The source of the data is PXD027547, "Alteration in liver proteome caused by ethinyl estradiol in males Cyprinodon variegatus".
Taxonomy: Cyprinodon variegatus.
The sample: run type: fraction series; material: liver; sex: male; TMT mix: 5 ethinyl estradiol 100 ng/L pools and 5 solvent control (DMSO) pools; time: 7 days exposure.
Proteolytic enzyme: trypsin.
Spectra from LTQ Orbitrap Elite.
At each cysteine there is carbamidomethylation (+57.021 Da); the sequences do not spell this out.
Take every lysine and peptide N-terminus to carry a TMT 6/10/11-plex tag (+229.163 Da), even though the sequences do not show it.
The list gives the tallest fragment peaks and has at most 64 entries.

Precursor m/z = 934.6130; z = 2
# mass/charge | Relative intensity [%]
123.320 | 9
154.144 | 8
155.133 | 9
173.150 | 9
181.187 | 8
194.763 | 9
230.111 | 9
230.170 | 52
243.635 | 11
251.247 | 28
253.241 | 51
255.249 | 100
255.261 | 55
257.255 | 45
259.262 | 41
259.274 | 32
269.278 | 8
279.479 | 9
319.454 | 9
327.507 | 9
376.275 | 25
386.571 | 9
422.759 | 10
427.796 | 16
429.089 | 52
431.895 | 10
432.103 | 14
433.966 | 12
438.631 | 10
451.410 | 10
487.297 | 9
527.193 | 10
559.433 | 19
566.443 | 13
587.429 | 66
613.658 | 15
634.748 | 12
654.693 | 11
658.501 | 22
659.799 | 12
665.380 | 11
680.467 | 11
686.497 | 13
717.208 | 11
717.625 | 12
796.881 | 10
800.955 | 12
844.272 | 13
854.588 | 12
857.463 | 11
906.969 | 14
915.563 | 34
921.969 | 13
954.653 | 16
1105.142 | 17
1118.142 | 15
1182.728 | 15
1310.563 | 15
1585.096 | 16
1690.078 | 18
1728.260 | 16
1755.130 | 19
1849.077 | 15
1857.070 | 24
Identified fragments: 376.275 = y1 +K, 915.563 = y6, 1182.728 = y9 +PAV, 587.429 = b1 +K, 686.497 = b2 +V, 854.588 = b4 +PA, 559.433 = a1, 658.501 = a2, 230.170 = intact tag
Assignment: KVPAVPESLLK
Confidence in the match: confident, 98%
Calculated mass: 1867.2115 Da
Intensity explained: 21%
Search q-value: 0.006
Order not fixed by the main ion series: P3-A4, P6-L10